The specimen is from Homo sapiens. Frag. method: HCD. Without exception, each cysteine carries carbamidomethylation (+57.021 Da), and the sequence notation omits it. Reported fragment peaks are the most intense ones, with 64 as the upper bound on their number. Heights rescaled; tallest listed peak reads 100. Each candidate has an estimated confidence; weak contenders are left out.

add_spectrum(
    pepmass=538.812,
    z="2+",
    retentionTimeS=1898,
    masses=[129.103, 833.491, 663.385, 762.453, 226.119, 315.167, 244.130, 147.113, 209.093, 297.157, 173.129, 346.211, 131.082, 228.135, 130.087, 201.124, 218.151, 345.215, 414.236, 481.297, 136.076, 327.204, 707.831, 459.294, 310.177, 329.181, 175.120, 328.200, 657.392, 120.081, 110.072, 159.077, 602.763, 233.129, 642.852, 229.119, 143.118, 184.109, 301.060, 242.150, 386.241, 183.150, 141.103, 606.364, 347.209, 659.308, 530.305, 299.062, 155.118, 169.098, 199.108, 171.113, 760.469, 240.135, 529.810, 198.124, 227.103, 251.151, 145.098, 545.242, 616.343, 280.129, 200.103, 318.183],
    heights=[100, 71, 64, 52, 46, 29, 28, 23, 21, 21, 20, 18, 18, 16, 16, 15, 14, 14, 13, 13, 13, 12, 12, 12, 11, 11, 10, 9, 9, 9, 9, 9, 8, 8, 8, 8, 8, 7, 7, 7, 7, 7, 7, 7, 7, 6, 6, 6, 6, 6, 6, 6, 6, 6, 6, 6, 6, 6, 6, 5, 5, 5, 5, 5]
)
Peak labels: 147.113 [y_1 +K]; 218.151 [y_2 +A]; 346.211 [y_3 +Q]; 459.294 [y_4 +I]; 606.364 [y_5 +F]; 663.385 [y_6 +G]; 762.453 [y_7 +V]; 833.491 [y_8 +A]; 129.103 [y_1-H2O]; 130.087 [y_1-NH3]; 201.124 [y_2-NH3]; 328.200 [y_3-H2O]; 329.181 [y_3-NH3]; 529.810 [parent-H2O²⁺]; 530.305 [parent-NH3²⁺]; 228.135 [int(AVG)]; 318.183 [int(GFI)]; 120.081 [imm. F]
Shortlist:
1. SRAVGFIQAK (0.90)
Modifications: none; Theoretical neutral mass: 1075.6138 Da; Order not fixed by the main ion series: S1-R2